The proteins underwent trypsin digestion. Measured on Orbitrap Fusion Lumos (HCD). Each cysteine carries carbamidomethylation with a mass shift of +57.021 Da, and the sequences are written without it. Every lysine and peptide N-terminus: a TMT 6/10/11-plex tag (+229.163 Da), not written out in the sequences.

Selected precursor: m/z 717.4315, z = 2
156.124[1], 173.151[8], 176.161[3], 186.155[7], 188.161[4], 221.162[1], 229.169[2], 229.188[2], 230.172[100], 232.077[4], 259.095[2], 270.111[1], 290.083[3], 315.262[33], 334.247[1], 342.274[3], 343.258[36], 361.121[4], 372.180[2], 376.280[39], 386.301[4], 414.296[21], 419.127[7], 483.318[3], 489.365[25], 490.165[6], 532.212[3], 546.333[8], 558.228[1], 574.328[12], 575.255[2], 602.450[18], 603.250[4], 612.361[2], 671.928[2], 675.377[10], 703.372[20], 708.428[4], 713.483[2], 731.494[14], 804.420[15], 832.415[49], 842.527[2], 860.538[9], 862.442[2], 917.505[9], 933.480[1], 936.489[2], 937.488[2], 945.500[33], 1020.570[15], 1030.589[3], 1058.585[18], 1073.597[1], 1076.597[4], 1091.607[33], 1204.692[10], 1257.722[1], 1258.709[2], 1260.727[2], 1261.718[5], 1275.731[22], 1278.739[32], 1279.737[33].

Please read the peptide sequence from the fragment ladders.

Precursor m/z 717.4315 at 2+ works out to 1432.848 Da neutral mass.

With water plus a proton (19.018) as the starting point, the y ladder from the C-terminus reads:
y1 376.280: +357.262 = K(+229.16)
y2 489.365: +113.085 = L/I
y3 602.450: +113.085 = L/I
y4 731.494: +129.044 = E
y5 860.538: +129.044 = E
y6 1020.570: +160.032 = C(+57.02)
y7 1091.607: +71.037 = A
From the last y ion to the intact peptide (MH+): 342.25 = L/I with the terminal +229.16

b series, reading in from the N-terminus, initial value a proton (1.007):
b1 343.258: +342.251 = L/I with the terminal +229.16
b2 414.296: +71.038 = A
b3 574.328: +160.032 = C(+57.02)
b4 703.372: +129.044 = E
b5 832.415: +129.043 = E
b6 945.500: +113.085 = L/I
b7 1058.585: +113.085 = L/I
Step from the final b ion to the whole peptide (MH+ - H2O): 357.26 = K(+229.16)

The peptide assignment is IACEELLK, for which the calculated mass is 1432.837 Da. Caveat: nothing in these steps tells L from I.

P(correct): 99%
Interpreted peaks: [(230.172, "tag ion"), (232.077, "internal AC"), (259.095, "internal EE"), (290.083, "internal CE"), (315.262, "a1"), (343.258, "b1"), (361.121, "internal ACE"), (372.180, "internal EEL"), (376.280, "y1"), (386.301, "a2"), (414.296, "b2"), (419.127, "internal CEE"), (489.365, "y2"), (490.165, "internal ACEE"), (532.212, "internal CEEL"), (546.333, "a3"), (574.328, "b3"), (602.450, "y3"), (675.377, "a4"), (703.372, "b4"), (708.428, "precursor-H2O^2+"), (713.483, "y4-H2O"), (731.494, "y4"), (804.420, "a5"), (832.415, "b5"), (842.527, "y5-H2O"), (860.538, "y5"), (917.505, "a6"), (945.500, "b6"), (1020.570, "y6"), (1030.589, "a7"), (1058.585, "b7"), (1073.597, "y7-H2O"), (1091.607, "y7")]